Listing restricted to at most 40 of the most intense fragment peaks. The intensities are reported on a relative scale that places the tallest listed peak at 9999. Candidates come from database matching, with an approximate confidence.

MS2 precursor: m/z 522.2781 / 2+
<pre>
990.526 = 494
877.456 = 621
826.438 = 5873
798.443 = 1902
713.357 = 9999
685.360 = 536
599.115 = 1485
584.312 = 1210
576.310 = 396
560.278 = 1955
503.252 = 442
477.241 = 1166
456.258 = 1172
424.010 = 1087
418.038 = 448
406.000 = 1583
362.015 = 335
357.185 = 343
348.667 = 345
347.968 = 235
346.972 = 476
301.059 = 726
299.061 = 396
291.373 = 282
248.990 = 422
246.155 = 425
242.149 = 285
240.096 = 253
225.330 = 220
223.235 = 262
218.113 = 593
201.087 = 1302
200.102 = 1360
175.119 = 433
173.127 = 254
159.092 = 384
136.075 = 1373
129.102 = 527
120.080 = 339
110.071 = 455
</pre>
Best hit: ARIDQELQA - 98%
Elemental formula: C43H74N14O16
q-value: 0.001
Precursor neutral mass: 1042.542 Da
Residues whose order the peaks leave open: A1-D4, Q8-A9
Assigned peaks:
y2	218.113
b4	456.258
b5	584.312
b6	713.357
b6 2+	357.185
b7	826.438
y2-H2O	200.102
y2-NH3	201.087
b6-NH3 2+	348.667
a6	685.360
a7	798.443
LQ internal	242.149

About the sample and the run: The sample is from Paramecium tetraurelia. The proteins were cleaved with trypsin. The spectra were recorded on timsTOF Pro 2.